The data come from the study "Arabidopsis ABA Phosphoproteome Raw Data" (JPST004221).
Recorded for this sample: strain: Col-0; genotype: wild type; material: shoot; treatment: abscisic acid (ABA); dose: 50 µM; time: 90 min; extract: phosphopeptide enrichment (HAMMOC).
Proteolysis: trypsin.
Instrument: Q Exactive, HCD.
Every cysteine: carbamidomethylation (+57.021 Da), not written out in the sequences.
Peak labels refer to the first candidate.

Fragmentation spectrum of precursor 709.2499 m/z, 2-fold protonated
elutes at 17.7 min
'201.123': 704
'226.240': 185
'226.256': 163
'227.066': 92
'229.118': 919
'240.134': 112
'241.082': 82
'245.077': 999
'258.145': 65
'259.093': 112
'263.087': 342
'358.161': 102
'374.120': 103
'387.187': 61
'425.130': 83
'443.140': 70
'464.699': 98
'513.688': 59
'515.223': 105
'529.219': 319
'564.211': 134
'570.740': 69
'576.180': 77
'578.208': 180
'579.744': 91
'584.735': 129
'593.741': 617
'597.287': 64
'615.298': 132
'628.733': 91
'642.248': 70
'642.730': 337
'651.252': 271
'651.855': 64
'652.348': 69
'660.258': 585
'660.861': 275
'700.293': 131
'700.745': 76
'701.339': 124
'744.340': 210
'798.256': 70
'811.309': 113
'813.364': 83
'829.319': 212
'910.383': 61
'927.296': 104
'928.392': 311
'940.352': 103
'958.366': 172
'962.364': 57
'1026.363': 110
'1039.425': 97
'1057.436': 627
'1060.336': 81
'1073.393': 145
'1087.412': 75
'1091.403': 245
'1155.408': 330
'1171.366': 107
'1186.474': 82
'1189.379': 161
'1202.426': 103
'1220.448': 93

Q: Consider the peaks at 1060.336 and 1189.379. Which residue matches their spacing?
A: Gap of 129.043 observed, consistent with residue mass 129.043 for glutamate (E).

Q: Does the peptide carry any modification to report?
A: Affirmative: phosphorylation on S7.

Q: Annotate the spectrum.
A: 245.08 y_2-H2O, 229.12 b_2, 201.12 a_2, 1057.44 b_9-H3PO4, 593.74 b_10-H3PO4^2, 660.26 precursor-H3PO4^2, 263.09 y_2, 642.73 b_10^2, 1155.41 b_9, 529.22 b_9-H3PO4^2, 928.39 b_8-H3PO4, 1091.40 y_9-H3PO4, 744.34 b_6, 578.21 b_9^2, 1189.38 y_9, 615.30 b_5, 240.13 int(EK-H2O), 259.09 int(EE), 1026.36 b_8, 1171.37 y_9-H2O, 374.12 y_3-H2O, 358.16 b_3, 464.70 b_8-H3PO4^2, 1220.45 y_10-H3PO4, 813.36 b_7-H3PO4, 1186.47 b_10-H3PO4, 241.08 int(EE-H2O), 1060.34 y_8, 576.18 y_5-H3PO4, 258.15 int(EK), 597.29 b_5-H2O, 387.19 int(EEK), 513.69 b_8^2, 962.36 y_8-H3PO4

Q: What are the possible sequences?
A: VEEKEES[Phospho]DEED (confidence 0.99)

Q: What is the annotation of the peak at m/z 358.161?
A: Peak m/z 358.161 -> b_3: the first 3 residues (VEE), charge 1+.

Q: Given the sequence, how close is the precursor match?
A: The expected m/z is 709.2481, making the error +2.5 ppm.